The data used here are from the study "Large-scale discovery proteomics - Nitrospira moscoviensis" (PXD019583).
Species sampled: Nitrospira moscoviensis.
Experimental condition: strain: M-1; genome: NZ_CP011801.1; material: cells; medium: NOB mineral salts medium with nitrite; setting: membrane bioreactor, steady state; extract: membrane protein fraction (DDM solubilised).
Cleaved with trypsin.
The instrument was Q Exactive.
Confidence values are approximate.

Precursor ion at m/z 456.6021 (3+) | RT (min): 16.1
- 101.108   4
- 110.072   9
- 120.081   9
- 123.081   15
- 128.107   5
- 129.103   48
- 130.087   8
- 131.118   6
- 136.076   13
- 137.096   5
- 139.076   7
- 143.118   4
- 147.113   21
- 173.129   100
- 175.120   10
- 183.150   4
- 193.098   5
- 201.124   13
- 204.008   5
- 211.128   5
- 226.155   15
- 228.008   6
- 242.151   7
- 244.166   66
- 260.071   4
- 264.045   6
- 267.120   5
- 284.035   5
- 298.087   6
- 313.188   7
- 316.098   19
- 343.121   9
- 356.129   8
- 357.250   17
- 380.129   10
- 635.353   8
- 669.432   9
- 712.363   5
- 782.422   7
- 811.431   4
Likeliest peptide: SLDGPTKNVVIPK (highly likely, 90%)
Modifications: none | Elemental formula: C61H106N16O19 | Bonds covered: 5 of 12 | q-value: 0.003 | Organism: Nitrospira moscoviensis | Observed mass: 1366.784 Da
Ion assignments: imm K = 101.108; y1-18 = 129.103; y1-17 = 130.087; y1 = 147.113; a2 = 173.129; b2 = 201.124; y2-18 = 226.155; y2 = 244.166; int. NVV = 313.188; y3 = 357.250; y6 = 669.432